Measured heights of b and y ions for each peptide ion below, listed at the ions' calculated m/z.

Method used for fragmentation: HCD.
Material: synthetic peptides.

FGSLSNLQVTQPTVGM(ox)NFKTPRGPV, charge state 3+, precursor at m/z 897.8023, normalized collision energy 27
205.097  0.100 (b2)
292.129  0.290 (b3)
405.213  0.050 (b4)
492.245  0.060 (b5)
525.314  0.210 (y5)
606.288  0.060 (b6)
610.316  0.130 (y11^2)
626.362  0.140 (y6)
659.850  0.050 (y12^2)
710.374  0.040 (y13^2)
719.372  0.160 (b7)
754.457  0.050 (y7)
758.901  0.940 (y14^2)
822.930  0.180 (y15^2)
847.431  0.080 (b8)
873.454  1.000 (y16^2)
901.525  0.040 (y8)
922.988  0.810 (y17^2)
946.499  0.160 (b9)
987.017  0.910 (y18^2)
1015.568  0.050 (y9)
1043.559  0.380 (y19^2)
1100.581  0.330 (y20^2)
1144.097  0.520 (y21^2)
1175.605  0.050 (b11)
1219.625  0.110 (y11)
1318.694  0.040 (y12)
1516.794  0.130 (y14)

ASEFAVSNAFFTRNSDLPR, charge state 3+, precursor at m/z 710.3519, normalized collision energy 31
159.076  0.100 (b2)
175.119  0.110 (y1)
272.172  0.040 (y2)
288.119  0.110 (b3)
385.256  0.430 (y3)
435.187  0.070 (b4)
479.757  0.020 (y8^2)
506.225  0.040 (b5)
553.291  0.030 (y9^2)
605.293  0.030 (b6)
626.825  0.050 (y10^2)
662.344  0.090 (y11^2)
701.358  0.070 (y6)
719.365  0.140 (y12^2)
762.881  1.000 (y13^2)
812.416  0.820 (y14^2)
847.934  0.790 (y15^2)
921.468  0.630 (y16^2)
985.990  0.130 (y17^2)

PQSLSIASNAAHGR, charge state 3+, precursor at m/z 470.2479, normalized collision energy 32
175.119  0.260 (y1)
185.103  0.200 (y3^2)
220.622  0.090 (y4^2)
226.119  0.970 (b2)
232.140  0.330 (y2)
256.140  0.140 (y5^2)
313.151  0.350 (b3)
356.678  0.260 (y7^2)
369.199  0.720 (y3)
392.196  0.210 (y8^2)
426.235  0.210 (b4)
440.236  0.910 (y4)
448.738  0.120 (y9^2)
492.254  0.360 (y10^2)
511.274  0.570 (y5)
513.267  0.320 (b5)
592.313  0.210 (y12^2)
625.316  0.510 (y6)
626.351  0.330 (b6)
712.349  1.000 (y7)
783.386  0.970 (y8)
896.470  0.180 (y9)
983.502  0.320 (y10)

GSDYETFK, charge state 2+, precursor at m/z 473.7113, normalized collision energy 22
145.061  0.310 (b2)
147.113  0.080 (y1)
260.088  0.090 (b3)
294.181  0.060 (y2)
395.229  0.120 (y3)
401.685  0.110 (y6^2)
423.151  0.020 (b4)
445.201  0.170 (y7^2)
524.271  0.240 (y4)
552.194  0.020 (b5)
687.335  0.440 (y5)
802.362  1.000 (y6)

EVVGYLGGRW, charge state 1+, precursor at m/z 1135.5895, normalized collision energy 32
229.118  0.160 (b2)
328.187  0.150 (b3)
385.208  0.430 (b4)
475.241  0.260 (y4)
548.271  0.530 (b5)
588.325  0.130 (y5)
661.356  0.210 (b6)
718.377  0.100 (b7)
751.389  0.120 (y6)
808.410  0.260 (y7)
931.500  1.000 (b9)
1006.547  0.740 (y9)

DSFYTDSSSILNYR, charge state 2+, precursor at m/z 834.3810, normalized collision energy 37
175.119  0.230 (y1)
203.066  0.170 (b2)
338.182  0.170 (y2)
350.135  0.150 (b3)
452.225  0.230 (y3)
513.198  0.040 (b4)
565.309  0.340 (y4)
614.246  0.020 (b5)
678.393  0.150 (y5)
765.425  0.310 (y6)
852.457  0.370 (y7)
939.489  0.910 (y8)
1054.516  0.710 (y9)
1155.564  1.000 (y10)
1318.627  0.330 (y11)

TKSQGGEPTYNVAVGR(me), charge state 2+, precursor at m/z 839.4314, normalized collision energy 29
189.135  0.020 (y1)
230.150  0.190 (b2)
246.156  0.080 (y2)
317.182  0.060 (b3)
345.224  0.050 (y3)
416.262  0.110 (y4)
445.241  0.050 (b4)
495.772  0.050 (y9^2)
502.262  0.020 (b5)
515.330  0.040 (y5)
559.283  0.010 (b6)
629.373  0.060 (y6)
681.344  0.030 (y13^2)
688.326  0.270 (b7)
724.860  0.090 (y14^2)
788.908  0.100 (y15^2)
792.436  0.050 (y7)
893.484  0.030 (y8)
990.537  1.000 (y9)
1049.490  0.020 (b10)
1119.579  0.090 (y10)
1176.601  0.100 (y11)
1233.622  0.330 (y12)
1262.601  0.010 (b12)
1361.681  0.090 (y13)
1432.707  0.030 (b14)
1448.713  0.260 (y14)

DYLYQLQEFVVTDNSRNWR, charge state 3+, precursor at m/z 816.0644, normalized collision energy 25
175.119  0.010 (y1)
279.098  0.480 (b2)
392.182  0.280 (b3)
416.712  0.010 (y6^2)
524.750  0.020 (y8^2)
555.245  0.060 (b4)
574.284  0.020 (y9^2)
623.818  0.030 (y10^2)
683.304  0.020 (b5)
697.352  0.080 (y11^2)
761.873  0.130 (y12^2)
796.388  0.030 (b6)
825.903  0.380 (y13^2)
832.417  0.030 (y6)
882.445  0.600 (y14^2)
946.474  0.620 (y15^2)
1028.006  1.000 (y16^2)
1084.548  0.230 (y17^2)

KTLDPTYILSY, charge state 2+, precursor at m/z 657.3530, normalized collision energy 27
182.081  0.410 (y1)
269.113  1.000 (y2)
343.234  0.020 (b3)
382.197  0.140 (y3)
410.216  0.040 (b7^2)
458.261  0.160 (b4)
466.758  0.180 (b8^2)
495.281  0.020 (y4)
523.300  0.180 (b9^2)
566.816  0.220 (b10^2)
656.361  0.050 (b6)
819.425  0.390 (b7)
856.445  0.040 (y7)
932.509  0.730 (b8)
1045.593  0.700 (b9)
1132.625  0.200 (b10)

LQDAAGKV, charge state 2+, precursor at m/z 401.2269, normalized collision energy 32
118.086  0.150 (y1)
223.142  0.050 (y5^2)
242.150  0.490 (b2)
246.181  0.530 (y2)
303.203  0.790 (y3)
344.685  0.030 (y7^2)
357.177  0.170 (b3)
374.240  0.540 (y4)
428.214  0.030 (b4)
445.277  0.430 (y5)
560.304  1.000 (y6)
688.362  0.300 (y7)

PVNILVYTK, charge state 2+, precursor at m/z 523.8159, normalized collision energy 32
147.113  0.230 (y1)
197.128  0.470 (b2)
248.160  0.220 (y2)
311.171  0.360 (b3)
411.224  0.370 (y3)
424.255  0.160 (b4)
475.289  0.010 (y8^2)
510.292  0.250 (y4)
537.340  0.100 (b5)
623.376  0.340 (y5)
636.408  0.090 (b6)
736.460  0.180 (y6)
799.471  0.030 (b7)
850.503  1.000 (y7)
949.572  0.350 (y8)

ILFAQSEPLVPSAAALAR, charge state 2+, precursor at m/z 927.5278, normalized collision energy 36
175.119  0.070 (y1)
227.175  0.250 (b2)
246.156  0.020 (y2)
359.240  0.020 (y3)
374.244  0.110 (b3)
430.277  0.020 (y4)
445.281  0.030 (b4)
501.314  0.020 (y5)
573.340  0.010 (b5)
756.436  0.510 (y8)
855.505  0.070 (y9)
968.589  0.030 (y10)
1065.641  1.000 (y11)
1194.684  0.130 (y12)
1281.716  0.280 (y13)
1282.704  0.020 (b12)
1409.775  0.080 (y14)
1480.812  0.070 (y15)
1627.880  0.020 (y16)

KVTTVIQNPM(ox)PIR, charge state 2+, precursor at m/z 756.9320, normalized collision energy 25
175.119  0.340 (y1)
228.171  0.240 (b2)
329.218  0.150 (b3)
385.256  0.180 (y3)
430.266  0.110 (b4)
529.334  0.520 (b5)
532.291  0.040 (y4)
629.344  0.500 (y5)
642.419  0.300 (b6)
643.350  0.100 (y11^2)
692.884  0.030 (y12^2)
743.387  0.500 (y6)
770.477  0.250 (b7)
871.445  0.560 (y7)
884.520  0.210 (b8)
984.530  1.000 (y8)
1083.598  0.210 (y9)
1128.608  0.080 (b10)
1184.646  0.240 (y10)
1285.693  0.590 (y11)
1338.745  0.080 (b12)
1384.762  0.120 (y12)

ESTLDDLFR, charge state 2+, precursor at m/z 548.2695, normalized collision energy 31
175.119  0.110 (y1)
217.082  0.050 (b2)
318.130  0.030 (b3)
322.187  0.190 (y2)
389.708  0.050 (y6^2)
435.271  0.190 (y3)
440.232  0.020 (y7^2)
550.298  0.340 (y4)
665.325  1.000 (y5)
778.409  0.310 (y6)
879.457  0.190 (y7)
966.489  0.040 (y8)